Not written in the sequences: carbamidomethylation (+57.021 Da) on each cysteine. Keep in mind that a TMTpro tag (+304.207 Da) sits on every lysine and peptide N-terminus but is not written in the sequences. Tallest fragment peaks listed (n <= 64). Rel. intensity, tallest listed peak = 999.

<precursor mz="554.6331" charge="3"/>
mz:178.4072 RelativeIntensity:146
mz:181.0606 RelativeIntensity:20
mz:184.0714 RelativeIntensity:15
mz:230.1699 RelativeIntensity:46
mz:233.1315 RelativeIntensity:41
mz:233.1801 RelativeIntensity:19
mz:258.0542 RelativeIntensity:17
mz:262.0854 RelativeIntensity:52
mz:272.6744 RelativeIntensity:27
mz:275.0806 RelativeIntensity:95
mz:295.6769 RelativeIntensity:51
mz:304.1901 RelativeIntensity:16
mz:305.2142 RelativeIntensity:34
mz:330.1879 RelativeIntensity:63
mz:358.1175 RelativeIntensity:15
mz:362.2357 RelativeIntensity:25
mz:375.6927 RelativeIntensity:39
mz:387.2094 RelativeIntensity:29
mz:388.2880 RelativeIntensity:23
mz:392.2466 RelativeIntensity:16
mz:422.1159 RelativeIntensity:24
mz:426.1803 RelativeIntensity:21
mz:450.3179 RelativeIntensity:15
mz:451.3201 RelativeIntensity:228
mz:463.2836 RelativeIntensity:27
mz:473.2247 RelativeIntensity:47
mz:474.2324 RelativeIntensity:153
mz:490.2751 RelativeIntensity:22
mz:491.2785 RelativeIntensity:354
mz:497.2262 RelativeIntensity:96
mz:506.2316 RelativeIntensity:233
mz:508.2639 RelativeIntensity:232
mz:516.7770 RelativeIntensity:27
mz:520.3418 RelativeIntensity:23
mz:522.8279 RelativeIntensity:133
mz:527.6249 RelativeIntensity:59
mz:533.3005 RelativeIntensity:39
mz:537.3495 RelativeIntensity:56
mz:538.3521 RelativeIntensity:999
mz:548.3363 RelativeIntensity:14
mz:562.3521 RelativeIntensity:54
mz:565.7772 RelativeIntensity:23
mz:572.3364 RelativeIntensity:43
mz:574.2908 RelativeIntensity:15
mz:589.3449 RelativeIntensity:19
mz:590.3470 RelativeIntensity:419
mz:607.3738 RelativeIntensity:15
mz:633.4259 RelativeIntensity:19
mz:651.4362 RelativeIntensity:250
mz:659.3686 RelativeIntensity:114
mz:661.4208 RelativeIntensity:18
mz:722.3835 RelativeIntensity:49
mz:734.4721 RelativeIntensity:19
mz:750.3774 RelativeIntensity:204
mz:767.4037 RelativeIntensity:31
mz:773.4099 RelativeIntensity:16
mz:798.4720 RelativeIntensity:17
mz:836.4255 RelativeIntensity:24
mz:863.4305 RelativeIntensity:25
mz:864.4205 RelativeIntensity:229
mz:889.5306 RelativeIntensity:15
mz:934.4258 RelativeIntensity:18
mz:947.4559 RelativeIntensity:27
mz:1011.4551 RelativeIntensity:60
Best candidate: GEVCNM[Oxidation]ISK 0.99
Modified residues: oxidation on M6; Molecular formula: C57[13C]14H122N14[15N]4O22S2; Calculated mass: 1660.8774 Da; Matched intensity: 62%; Bonds covered: 8 of 8; Protein's organism: Homo sapiens; Order not fixed by the main ion series: none
Annotation:
mz:178.4072 RelativeIntensity:146 id:?
mz:181.0606 RelativeIntensity:20 id:?
mz:184.0714 RelativeIntensity:15 id:?
mz:230.1699 RelativeIntensity:46 id:?
mz:233.1315 RelativeIntensity:41 id:?
mz:233.1801 RelativeIntensity:19 id:?
mz:258.0542 RelativeIntensity:17 id:?
mz:262.0854 RelativeIntensity:52 id:int NM[Oxidation]
mz:272.6744 RelativeIntensity:27 id:?
mz:275.0806 RelativeIntensity:95 id:int CN
mz:295.6769 RelativeIntensity:51 id:?
mz:304.1901 RelativeIntensity:16 id:?
mz:305.2142 RelativeIntensity:34 id:intact tag
mz:330.1879 RelativeIntensity:63 id:?
mz:358.1175 RelativeIntensity:15 id:?
mz:362.2357 RelativeIntensity:25 id:b1
mz:375.6927 RelativeIntensity:39 id:?
mz:387.2094 RelativeIntensity:29 id:?
mz:388.2880 RelativeIntensity:23 id:?
mz:392.2466 RelativeIntensity:16 id:?
mz:422.1159 RelativeIntensity:24 id:int CNM[Oxidation]
mz:426.1803 RelativeIntensity:21 id:?
mz:450.3179 RelativeIntensity:15 id:?
mz:451.3201 RelativeIntensity:228 id:y1
mz:463.2836 RelativeIntensity:27 id:a2
mz:473.2247 RelativeIntensity:47 id:?
mz:474.2324 RelativeIntensity:153 id:?
mz:490.2751 RelativeIntensity:22 id:?
mz:491.2785 RelativeIntensity:354 id:b2
mz:497.2262 RelativeIntensity:96 id:?
mz:506.2316 RelativeIntensity:233 id:?
mz:508.2639 RelativeIntensity:232 id:?
mz:516.7770 RelativeIntensity:27 id:?
mz:520.3418 RelativeIntensity:23 id:y2-H2O
mz:522.8279 RelativeIntensity:133 id:?
mz:527.6249 RelativeIntensity:59 id:?
mz:533.3005 RelativeIntensity:39 id:parent-CH4SO+++
mz:537.3495 RelativeIntensity:56 id:?
mz:538.3521 RelativeIntensity:999 id:y2
mz:548.3363 RelativeIntensity:14 id:?
mz:562.3521 RelativeIntensity:54 id:a3
mz:565.7772 RelativeIntensity:23 id:?
mz:572.3364 RelativeIntensity:43 id:b3-H2O
mz:574.2908 RelativeIntensity:15 id:?
mz:589.3449 RelativeIntensity:19 id:?
mz:590.3470 RelativeIntensity:419 id:b3
mz:607.3738 RelativeIntensity:15 id:?
mz:633.4259 RelativeIntensity:19 id:y3-H2O
mz:651.4362 RelativeIntensity:250 id:y3
mz:659.3686 RelativeIntensity:114 id:?
mz:661.4208 RelativeIntensity:18 id:?
mz:722.3835 RelativeIntensity:49 id:a4
mz:734.4721 RelativeIntensity:19 id:y4-CH4SO
mz:750.3774 RelativeIntensity:204 id:b4
mz:767.4037 RelativeIntensity:31 id:?
mz:773.4099 RelativeIntensity:16 id:?
mz:798.4720 RelativeIntensity:17 id:y4
mz:836.4255 RelativeIntensity:24 id:a5
mz:863.4305 RelativeIntensity:25 id:?
mz:864.4205 RelativeIntensity:229 id:b5
mz:889.5306 RelativeIntensity:15 id:?
mz:934.4258 RelativeIntensity:18 id:?
mz:947.4559 RelativeIntensity:27 id:b6-CH4SO
mz:1011.4551 RelativeIntensity:60 id:b6

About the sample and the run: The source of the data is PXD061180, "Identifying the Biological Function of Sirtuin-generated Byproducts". The biological source of the sample is Homo sapiens. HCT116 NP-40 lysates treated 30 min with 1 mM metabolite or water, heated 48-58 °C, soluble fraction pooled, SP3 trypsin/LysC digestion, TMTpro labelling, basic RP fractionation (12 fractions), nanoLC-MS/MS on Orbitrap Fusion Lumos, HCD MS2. Conditions of this sample: strain: HCT116; material: cell lysate; extract: soluble fraction after 48-58 °C heat gradient; multiplexed treatments: water control, O-acetyl-ADP-ribose, ADP-ribose, nicotinamide, NAD, AMP (1 mM each). The digestion used trypsin. Fragmentation: HCD; instrument: Orbitrap Fusion Lumos.